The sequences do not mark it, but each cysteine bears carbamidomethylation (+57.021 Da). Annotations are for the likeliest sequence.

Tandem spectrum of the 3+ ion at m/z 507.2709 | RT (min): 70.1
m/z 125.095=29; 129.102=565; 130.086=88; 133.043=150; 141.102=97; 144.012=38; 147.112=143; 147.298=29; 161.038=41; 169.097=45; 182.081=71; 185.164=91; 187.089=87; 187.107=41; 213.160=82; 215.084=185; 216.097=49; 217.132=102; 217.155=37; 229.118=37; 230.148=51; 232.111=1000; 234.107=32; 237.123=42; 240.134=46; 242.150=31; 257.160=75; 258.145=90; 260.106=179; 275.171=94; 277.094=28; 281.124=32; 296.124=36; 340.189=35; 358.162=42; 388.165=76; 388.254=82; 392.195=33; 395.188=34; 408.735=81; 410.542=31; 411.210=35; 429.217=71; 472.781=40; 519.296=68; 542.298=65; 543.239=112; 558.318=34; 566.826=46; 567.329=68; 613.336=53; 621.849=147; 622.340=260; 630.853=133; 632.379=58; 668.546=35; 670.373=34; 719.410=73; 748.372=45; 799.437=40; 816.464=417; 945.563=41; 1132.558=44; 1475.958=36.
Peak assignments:
ion	m/z
y1-18	129.102
y1-17	130.086
a1	133.043
y1	147.112
internal QS	216.097
internal TK	230.148
a2	232.111
internal IQ	242.150
y2-18	257.160
y2-17	258.145
b2	260.106
y2	275.171
b3	388.165
y3	388.254
b7-18^2	392.195
y7^2	408.735
internal PSLM	429.217
y8^2	472.781
y4	519.296
internal PSLMI	542.298
y10^2	566.826
y11-18^2	621.849
y11-17^2	622.340
y11^2	630.853
y5	632.379
y6	719.410
y7-17	799.437
y7	816.464
b10	1132.558
Top candidate: CVQSTKPSLMIQK 99%
Modified residues: only the fixed ones; Calculated mass: 1518.7898 Da; Share of listed intensity explained: 70%; Bond coverage: 10 of 12; Source protein: Apolipoprotein B-100 (APOB, P04114); Protein positions: 513-525; Species: Homo sapiens; Neutral mass: 1518.791 Da

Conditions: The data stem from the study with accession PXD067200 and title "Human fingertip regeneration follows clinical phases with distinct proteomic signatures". The sample was prepared from Homo sapiens. The sample: material: wound fluid; clinical group: fingertip amputation wound; treatment: silicone finger cap. The peptides result from digestion with trypsin. These spectra were measured on Q Exactive HF.